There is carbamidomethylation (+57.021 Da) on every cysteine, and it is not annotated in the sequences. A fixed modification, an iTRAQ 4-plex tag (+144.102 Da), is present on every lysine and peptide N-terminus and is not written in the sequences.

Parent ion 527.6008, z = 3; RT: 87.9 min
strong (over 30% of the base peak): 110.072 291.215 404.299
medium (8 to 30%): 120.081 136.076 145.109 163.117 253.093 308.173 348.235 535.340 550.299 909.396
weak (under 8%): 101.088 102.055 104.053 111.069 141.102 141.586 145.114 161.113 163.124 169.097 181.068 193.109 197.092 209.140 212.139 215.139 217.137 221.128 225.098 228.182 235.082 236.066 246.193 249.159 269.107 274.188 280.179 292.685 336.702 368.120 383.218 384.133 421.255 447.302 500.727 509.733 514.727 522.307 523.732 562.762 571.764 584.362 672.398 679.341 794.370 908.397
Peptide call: YLEEDDHMIK (0.99)
Modified residues: only the fixed ones
Mass error: +0.6 ppm
Intensity explained: 76%
Protein match: Nestin (Nes, Q6P5H2)
Protein's organism: Mus musculus
Measured neutral mass: 1579.781 Da
Fragment ions:
291.215 y1
404.299 y2
535.340 y3
672.398 y4
336.702 y4^2+
308.173 b1
421.255 b2
550.299 b3
679.341 b4
794.370 b5
909.396 b6
523.732 b7^2+
274.188 y1-NH3
571.764 y8-H2O^2+
514.727 b7-H2O^2+
280.179 a1
522.307 a3
225.098 int. DH-CO
253.093 int. DH
269.107 int. HM
368.120 int. DDH
384.133 int. DHM
102.055 Imm-E
104.053 Imm-M
110.072 Imm-H
136.076 Imm-Y
145.109 tag ion

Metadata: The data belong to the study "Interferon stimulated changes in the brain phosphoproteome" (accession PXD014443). Sampled organism(s): Mus musculus. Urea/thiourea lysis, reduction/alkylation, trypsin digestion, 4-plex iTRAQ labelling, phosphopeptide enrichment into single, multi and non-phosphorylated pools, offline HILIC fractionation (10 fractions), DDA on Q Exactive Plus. Sample conditions: material: primary astrocytes; extract: singly phosphorylated peptides; fraction: 2. enzyme=trypsin.